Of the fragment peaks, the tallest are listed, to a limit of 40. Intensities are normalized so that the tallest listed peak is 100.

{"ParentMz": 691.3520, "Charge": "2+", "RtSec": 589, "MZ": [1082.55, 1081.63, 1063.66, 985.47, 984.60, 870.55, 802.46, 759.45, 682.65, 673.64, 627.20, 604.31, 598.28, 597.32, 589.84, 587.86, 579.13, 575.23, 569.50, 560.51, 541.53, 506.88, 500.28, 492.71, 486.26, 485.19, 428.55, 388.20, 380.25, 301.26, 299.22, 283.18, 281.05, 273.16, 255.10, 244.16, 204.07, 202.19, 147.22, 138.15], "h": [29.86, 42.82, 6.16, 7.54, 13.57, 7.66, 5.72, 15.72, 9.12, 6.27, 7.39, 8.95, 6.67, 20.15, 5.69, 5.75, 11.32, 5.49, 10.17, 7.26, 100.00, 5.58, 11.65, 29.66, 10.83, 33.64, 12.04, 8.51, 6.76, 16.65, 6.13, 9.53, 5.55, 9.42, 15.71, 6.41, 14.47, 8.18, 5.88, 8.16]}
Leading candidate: GGSVPPQHHPSGPK
Match confidence: high, 99%
Also possible: none in contention
PTMs: none; Intensity explained: 67%; Bond coverage: 8 of 13; Protein: Sorting nexin-18 (SNX18, Q96RF0); Protein's organism: Homo sapiens; Neutral mass: 1380.689 Da; Residues the ladder does not order: G1-S3, P6-Q7, S11-G12
Peak annotations: 147.22 (y1); 202.19 (b3); 244.16 (y2); 273.16 (a4); 283.18 (b4-H2O); 301.26 (y3 or b4); 388.20 (y4); 485.19 (y5); 486.26 (y5 iso1); 492.71 (y9^2); 541.53 (y10^2 or b11^2); 604.31 (y6-H2O); 682.65 (precursor-H2O^2); 759.45 (y7); 870.55 (y8-NH3); 984.60 (y9); 985.47 (y9 iso1); 1081.63 (y10); 1082.55 (y10 iso1)

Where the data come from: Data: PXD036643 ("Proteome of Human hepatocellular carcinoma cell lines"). Taxonomy: Homo sapiens. Recorded for this sample: run type: fraction series; strain: HCCLM3; material: cultured cells; health: hepatocellular carcinoma; medium: DMEM with 10% fetal bovine serum; extract: whole-cell lysate tryptic peptides, high-pH reversed-phase fractionated; fraction: 2. Proteins were subjected to digestion with trypsin. The mass spectrometer used was Q Exactive HF, with HCD as the fragmentation method. Expect fragment mass errors of up to 0.5 m/z.